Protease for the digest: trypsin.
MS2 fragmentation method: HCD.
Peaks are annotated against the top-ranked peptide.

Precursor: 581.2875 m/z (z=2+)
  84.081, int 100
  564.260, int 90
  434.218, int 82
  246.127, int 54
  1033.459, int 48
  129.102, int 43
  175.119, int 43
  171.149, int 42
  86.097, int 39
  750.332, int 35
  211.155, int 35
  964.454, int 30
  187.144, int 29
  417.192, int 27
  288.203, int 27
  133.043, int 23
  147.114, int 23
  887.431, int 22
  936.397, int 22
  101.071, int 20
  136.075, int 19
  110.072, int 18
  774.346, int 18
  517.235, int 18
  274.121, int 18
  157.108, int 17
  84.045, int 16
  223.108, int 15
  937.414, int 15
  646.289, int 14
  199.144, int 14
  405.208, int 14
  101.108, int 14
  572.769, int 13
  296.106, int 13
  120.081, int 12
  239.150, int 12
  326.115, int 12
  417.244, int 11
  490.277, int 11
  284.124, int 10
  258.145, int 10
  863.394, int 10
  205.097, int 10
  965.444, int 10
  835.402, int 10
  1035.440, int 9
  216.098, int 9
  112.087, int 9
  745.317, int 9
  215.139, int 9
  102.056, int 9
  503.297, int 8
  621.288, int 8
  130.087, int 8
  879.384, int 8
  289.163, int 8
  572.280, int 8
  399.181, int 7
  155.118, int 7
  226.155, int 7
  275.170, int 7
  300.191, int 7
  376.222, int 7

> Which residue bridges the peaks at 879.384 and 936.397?
Gap of 57.013 observed, consistent with residue mass 57.021 for glycine (G).

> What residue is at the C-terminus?
Arginine, written R.

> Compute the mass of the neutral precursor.
The calculation (m/z − 1.00728) × 2 returns 1160.560 Da.

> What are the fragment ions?
m/z 175.12: y1
m/z 288.20: y2
m/z 417.24: y3
m/z 879.38: y7
m/z 936.40: y8
m/z 1033.46: y9
m/z 517.24: y9^2
m/z 226.16: b2
m/z 745.32: b7
m/z 157.11: y1-H2O
m/z 101.11: a1
m/z 572.28: precursor-H2O^2
m/z 572.77: precursor-NH3^2
m/z 284.12: internal PGE
m/z 84.05: imm(E-H2O)
m/z 84.08: imm(K-NH3)
m/z 86.10: imm(L/I)
m/z 102.06: imm(E)
m/z 112.09: imm(R-NH3)

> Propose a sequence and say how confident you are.
KPGEMSDELR
Match probability: 90%
Alternative assignments: none close

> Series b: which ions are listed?
b2 and b7.

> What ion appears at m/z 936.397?
Peak m/z 936.397 -> y8: the last 8 residues (GEMSDELR), charge 1+.